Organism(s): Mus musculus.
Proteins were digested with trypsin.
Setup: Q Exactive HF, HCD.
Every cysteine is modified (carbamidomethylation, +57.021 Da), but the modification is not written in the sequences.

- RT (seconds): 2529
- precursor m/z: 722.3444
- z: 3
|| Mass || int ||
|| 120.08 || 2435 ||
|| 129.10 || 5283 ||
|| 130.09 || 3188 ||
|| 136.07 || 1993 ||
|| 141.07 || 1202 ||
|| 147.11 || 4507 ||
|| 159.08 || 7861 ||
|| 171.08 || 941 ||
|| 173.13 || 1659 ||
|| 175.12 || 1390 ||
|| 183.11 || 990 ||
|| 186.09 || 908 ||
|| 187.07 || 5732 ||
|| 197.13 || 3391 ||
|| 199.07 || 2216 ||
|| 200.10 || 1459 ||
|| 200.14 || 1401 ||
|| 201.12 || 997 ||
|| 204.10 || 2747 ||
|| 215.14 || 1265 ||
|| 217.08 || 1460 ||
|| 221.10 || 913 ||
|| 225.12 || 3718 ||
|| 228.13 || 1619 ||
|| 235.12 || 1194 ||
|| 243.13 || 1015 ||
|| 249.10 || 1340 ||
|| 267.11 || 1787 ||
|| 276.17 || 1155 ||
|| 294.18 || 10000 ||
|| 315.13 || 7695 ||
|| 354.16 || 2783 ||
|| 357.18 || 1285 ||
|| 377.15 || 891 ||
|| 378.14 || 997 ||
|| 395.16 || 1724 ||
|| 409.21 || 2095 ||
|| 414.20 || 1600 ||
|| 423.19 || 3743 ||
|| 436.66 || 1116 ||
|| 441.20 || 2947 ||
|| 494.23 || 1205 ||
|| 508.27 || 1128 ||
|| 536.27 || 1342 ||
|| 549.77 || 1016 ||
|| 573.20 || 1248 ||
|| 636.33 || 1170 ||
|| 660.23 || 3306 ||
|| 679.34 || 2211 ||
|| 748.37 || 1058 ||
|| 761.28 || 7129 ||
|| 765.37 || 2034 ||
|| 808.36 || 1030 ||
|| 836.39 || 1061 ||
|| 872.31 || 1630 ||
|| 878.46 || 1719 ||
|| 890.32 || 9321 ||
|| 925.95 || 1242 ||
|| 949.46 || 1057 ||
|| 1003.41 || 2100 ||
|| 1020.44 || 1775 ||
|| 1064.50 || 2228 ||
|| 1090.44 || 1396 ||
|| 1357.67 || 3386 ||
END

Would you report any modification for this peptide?
Negative.

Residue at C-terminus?
Lysine (K)

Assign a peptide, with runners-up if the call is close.
1. DAQVQEHPSASHLENIDFK: almost certain

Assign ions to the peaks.
120.08: imm. F; 129.10: y1-H2O; 130.09: y1-NH3; 147.11: y1; 159.08: a2; 187.07: b2; 276.17: y2-H2O; 294.18: y2; 315.13: b3; 357.18: int VQE; 377.15: int QEH-H2O; 395.16: int QEH; 409.21: y3; 414.20: b4; 494.23: int VQEH; 636.33: y5; 679.34: y12++; 765.37: y6; 808.36: b7; 878.46: y7; 925.95: y16++; 1357.67: y12

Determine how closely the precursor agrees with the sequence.
Against the calculated m/z of 722.3468, the error is -3.3 ppm.

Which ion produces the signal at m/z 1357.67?
Peak m/z 1357.67 -> y12: the last 12 residues (PSASHLENIDFK), charge 1+.

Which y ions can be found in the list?
y1, y2, y3, y5, y6, y7, y12 and y16.